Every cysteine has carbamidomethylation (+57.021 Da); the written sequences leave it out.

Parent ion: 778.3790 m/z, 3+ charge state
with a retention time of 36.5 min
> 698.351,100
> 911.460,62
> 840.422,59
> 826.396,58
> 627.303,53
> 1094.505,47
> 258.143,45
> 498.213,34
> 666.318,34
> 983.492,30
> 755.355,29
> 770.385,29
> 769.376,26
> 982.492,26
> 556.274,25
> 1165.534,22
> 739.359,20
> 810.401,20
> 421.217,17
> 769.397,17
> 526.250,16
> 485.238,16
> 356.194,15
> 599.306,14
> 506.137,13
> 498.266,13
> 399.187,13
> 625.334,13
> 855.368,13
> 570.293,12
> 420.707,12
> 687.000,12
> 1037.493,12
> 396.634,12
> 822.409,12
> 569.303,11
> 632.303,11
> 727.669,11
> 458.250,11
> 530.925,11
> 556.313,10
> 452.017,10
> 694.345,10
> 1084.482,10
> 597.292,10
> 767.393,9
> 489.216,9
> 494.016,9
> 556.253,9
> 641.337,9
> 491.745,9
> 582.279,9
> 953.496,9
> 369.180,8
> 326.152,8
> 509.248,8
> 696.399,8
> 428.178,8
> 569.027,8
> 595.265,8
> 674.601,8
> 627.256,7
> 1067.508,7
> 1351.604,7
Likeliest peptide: AAAAEAAAAAAAAPAVEEAPAEEAPAA
Probability: 0.90
Runners-up: none in contention
Modified residues: none; Chemical formula: C99H157N27O38; Calculated monoisotopic mass: 2332.1183 Da; Mass error: -1.3 ppm; Intensity explained: 50%; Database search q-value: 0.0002; Organism: Caulobacter vibrioides; Neutral mass: 2332.115 Da; Termini: one end was not made by the enzyme
Matched peaks: 258.143 = y3, 369.180 = int EAPA, 485.238 = b6, 526.250 = int PAVEE, 556.274 = b7, 597.292 = int PAVEEA, 627.303 = b8, 698.351 = b9, 755.355 = y8, 769.376 = b10, 822.409 = b11-H2O, 826.396 = y9, 840.422 = b11, 911.460 = b12, 982.492 = b13, 983.492 = b13+i, 1084.482 = y11, 1165.534 = y12-H2O

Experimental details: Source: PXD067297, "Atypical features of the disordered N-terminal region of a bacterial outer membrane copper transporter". Biological source: Caulobacter vibrioides NA1000. Sample details: strain: NA1000; medium: PYE. Cleaved with trypsin. Instrument of acquisition: timsTOF Pro.